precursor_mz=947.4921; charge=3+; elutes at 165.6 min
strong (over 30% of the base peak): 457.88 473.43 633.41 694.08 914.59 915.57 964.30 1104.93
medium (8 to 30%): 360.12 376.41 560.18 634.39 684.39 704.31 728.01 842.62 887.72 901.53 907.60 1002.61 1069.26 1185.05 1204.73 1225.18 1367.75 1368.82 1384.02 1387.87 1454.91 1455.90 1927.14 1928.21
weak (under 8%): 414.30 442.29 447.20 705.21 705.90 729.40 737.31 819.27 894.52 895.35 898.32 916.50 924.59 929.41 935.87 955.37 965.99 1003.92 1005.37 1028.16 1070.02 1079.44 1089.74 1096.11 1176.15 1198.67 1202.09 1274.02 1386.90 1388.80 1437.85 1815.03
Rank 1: (+229.16)-LASLDLC(+57.02)SDYSPFDLPLAC(+57.02)PK(+229.16)
Confidence: 0.99
Chemical formula: C122[13C]8H204N26[15N]2O38S2
Precursor mass error: +0.1 ppm
Matched intensity: 76%
Protein: Deoxynucleoside triphosphate triphosphohydrolase SAMHD1 (PAPYR_517, A0ABQ8UY94)
Position in protein: 1318-1338
Observed mass: 2839.454 Da
Peak identities: y1 376.41, b2 414.30, y6^2 457.88, y2 473.43, y3 633.41, y3 iso1 634.39, b10^2 684.39, y10^2 694.08, y4 704.31, b11^2 728.01, b5 729.40, y12^2 819.27, b6 842.62, b14^2 907.60, y6 914.59, y6 iso1 915.57, b15^2 964.30, b7 1002.61, b17^2 1069.26, b8 1089.74, b18^2 1104.93, b19^2 1185.05, b9 1204.73, b10 1367.75, b10 iso1 1368.82, y10 1386.90, b11 1454.91, b11 iso1 1455.90, b15 1927.14, b15 iso1 1928.21

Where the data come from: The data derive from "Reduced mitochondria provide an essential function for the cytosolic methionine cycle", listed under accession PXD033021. The origin of the sample is Paratrimastix pyriformis. Experimental condition: material: cells; tmt channels: differential centrifugation subcellular fractions (LOPIT). The protease here was trypsin. The instrument in this experiment was Orbitrap Fusion; ions were fragmented by CID. Fragment masses are of low resolution, good to about 0.5 m/z.